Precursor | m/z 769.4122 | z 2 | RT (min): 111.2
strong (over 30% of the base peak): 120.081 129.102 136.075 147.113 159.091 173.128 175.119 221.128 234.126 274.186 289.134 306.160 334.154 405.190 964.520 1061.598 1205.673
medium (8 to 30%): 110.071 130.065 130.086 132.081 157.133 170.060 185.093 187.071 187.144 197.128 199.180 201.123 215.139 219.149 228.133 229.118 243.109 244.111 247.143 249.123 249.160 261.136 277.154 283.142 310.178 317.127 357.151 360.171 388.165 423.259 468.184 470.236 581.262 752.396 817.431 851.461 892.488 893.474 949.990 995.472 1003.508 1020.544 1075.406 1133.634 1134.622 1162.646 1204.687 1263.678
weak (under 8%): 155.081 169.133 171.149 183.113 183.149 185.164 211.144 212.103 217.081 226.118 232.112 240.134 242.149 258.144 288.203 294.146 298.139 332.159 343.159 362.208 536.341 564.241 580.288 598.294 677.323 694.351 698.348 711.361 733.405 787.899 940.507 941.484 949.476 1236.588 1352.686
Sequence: WFAIQNNQLIYK - 99%
PTMs: none
Calculated mass: 1536.8089 Da
Error: +0.6 ppm
Bonds covered: 8 of 11
Source protein: ACAP (MEDL_66630, A0A8S3VC25)
Residues: 411-422
Organism: Mytilus edulis
Measured neutral mass: 1536.810 Da
Residues the ladder does not order: W1-F2, N6-Q8
Fragment assignments:
120.08: immonium F
129.10: y1-18
130.09: y1-17
136.08: immonium Y
147.11: y1
159.09: immonium W
306.16: a2
310.18: y2
334.15: b2
357.15: int QNN
405.19: b3
423.26: y3
470.24: int IQNN
536.34: y4
892.49: y7
1003.51: y8-17
1020.54: y8
1133.63: y9

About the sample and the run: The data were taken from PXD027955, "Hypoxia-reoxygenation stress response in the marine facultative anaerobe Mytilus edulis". The sample was sourced from Mytilus edulis. Sample conditions: material: digestive gland mitochondria; extract: phosphoprotein enrichment; treatment: hypoxia-reoxygenation (10 min anoxia, 15 min reoxygenation). Enzyme used for proteolysis: trypsin. Source instrument: Q Exactive.